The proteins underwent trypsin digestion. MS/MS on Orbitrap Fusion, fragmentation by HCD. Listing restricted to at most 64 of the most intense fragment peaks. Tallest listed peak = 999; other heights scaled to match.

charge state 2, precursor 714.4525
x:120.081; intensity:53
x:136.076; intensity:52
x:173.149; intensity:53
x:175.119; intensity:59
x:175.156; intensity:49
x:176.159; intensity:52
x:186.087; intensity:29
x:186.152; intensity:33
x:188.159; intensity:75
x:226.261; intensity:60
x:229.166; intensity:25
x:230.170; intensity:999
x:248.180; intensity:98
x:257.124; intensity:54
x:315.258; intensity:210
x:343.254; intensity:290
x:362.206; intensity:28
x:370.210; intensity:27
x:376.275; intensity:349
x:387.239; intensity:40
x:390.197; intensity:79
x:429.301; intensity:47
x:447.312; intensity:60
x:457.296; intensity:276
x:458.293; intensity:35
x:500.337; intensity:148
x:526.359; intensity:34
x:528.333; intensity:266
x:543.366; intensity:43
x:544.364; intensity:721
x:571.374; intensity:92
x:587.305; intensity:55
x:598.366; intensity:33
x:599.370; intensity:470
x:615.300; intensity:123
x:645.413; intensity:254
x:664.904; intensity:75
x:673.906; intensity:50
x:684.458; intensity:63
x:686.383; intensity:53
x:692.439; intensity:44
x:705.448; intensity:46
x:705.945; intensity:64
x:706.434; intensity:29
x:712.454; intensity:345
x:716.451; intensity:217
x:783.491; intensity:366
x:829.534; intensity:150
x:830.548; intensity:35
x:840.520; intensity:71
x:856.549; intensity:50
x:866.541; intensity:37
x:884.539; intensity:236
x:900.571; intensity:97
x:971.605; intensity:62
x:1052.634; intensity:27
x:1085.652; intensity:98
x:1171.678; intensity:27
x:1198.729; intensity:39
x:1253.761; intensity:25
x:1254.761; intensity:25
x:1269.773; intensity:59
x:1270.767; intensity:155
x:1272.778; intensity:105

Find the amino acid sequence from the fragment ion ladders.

The precursor ion at m/z 714.4525 carries charge 2+, so its neutral mass is 1426.890 Da.

y-ion series, C-terminus onward, starting at 19.018 (water plus a proton):
y1 376.275: +357.257 = K(+229.16)
y2 447.312: +71.037 = A
y3 544.364: +97.052 = P
y4 645.413: +101.049 = T
y5 716.451: +71.038 = A
y6 829.534: +113.083 = L/I
y7 900.571: +71.037 = A
y8 971.605: +71.034 = A
y9 1085.652: +114.047 = N
Final y -> MH+: 342.25 = L/I with the terminal +229.16

The b ions, taken from the N-terminus, build up from a proton (1.007):
b1 343.254: +342.247 = L/I with the terminal +229.16
b2 457.296: +114.042 = N
b3 528.333: +71.037 = A
b4 599.370: +71.037 = A
b5 712.454: +113.084 = L/I
b6 783.491: +71.037 = A
b7 884.539: +101.048 = T
b9 1052.634: +168.095 = a gap consistent with A + P
Last b -> MH+ - H2O (whole peptide): 357.25 = K(+229.16)

Match: [TMT6plex]-LNAALATPAK[TMT6plex], calculated mass 1426.891 Da. Caveat: nothing in these steps tells L from I.

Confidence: 0.99
Identified fragments: int(NA) (186.087) | intact tag (230.170) | int(NAA) (257.124) | a1 (315.258) | b1 (343.254) | int(NAAL) (370.210) | y1 (376.275) | a2 (429.301) | y2 (447.312) | b2 (457.296) | a3 (500.337) | b3 (528.333) | y3 (544.364) | a4 (571.374) | b4 (599.370) | y4 (645.413) | a5 (684.458) | precursor-H2O²⁺ (705.448) | precursor-NH3²⁺ (705.945) | b5 (712.454) | y5 (716.451) | b6 (783.491) | y6 (829.534) | a7 (856.549) | b7 (884.539) | y7 (900.571) | y8 (971.605) | b9 (1052.634) | y9 (1085.652)